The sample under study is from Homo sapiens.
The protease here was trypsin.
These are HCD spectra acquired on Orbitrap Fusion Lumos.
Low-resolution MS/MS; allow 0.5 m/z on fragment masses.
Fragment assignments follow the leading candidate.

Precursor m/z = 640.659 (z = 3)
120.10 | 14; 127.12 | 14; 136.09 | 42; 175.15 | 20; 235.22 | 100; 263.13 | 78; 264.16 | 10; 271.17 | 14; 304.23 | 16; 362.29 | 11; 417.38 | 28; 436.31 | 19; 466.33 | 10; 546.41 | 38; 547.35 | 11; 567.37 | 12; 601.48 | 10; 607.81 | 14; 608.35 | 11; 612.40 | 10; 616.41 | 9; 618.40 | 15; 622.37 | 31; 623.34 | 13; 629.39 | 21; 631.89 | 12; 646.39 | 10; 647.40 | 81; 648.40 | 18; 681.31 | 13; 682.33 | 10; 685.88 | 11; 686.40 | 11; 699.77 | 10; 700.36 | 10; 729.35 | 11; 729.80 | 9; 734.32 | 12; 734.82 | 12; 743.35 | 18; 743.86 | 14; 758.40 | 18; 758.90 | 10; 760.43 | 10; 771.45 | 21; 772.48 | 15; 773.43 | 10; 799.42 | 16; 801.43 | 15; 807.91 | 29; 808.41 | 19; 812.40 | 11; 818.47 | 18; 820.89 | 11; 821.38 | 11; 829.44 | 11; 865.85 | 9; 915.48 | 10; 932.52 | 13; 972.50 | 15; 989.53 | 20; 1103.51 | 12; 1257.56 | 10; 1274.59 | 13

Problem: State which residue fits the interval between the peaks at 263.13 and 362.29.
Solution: Here the gap is 99.16, a match for valine (V) with its residue mass of 99.07.

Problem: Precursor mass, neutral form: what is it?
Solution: The m/z less the proton mass (1.00728), all multiplied by 3, is 1918.955 Da.

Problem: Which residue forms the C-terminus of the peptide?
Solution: Arginine (R).

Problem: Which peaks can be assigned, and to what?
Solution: 175.15: y1 +R | 304.23: y2 +E | 417.38: y3 +L | 546.41: y4 +E | 647.40: y5 +T | 818.47: y6 +K[Carbamyl] | 932.52: y7 +N | 989.53: y8 +G | 1103.51: y9 +N | 1274.59: y11 +GN | 829.44: y15(2+) | 263.13: b2 +VY | 362.29: b3 +V | 646.39: b6 +GNL | 466.33: b9(2+) +GNN | 801.43: y6-NH3 | 915.48: y7-NH3 | 972.50: y8-NH3 | 686.40: b7-NH3 | 799.42: b8-H2O | 235.22: a2 | 618.40: a6 | 136.09: immonium Y | 547.35: y4+i | 648.40: y5+i

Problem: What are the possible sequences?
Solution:
- VYVGNLGNNGNK[Carbamyl]TELER: high, 90%

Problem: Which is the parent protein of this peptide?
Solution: Serine/arginine-rich splicing factor 3 (SRSF3, P84103), residues 12 to 28.

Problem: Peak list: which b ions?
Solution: b2, b3, b6 and b9.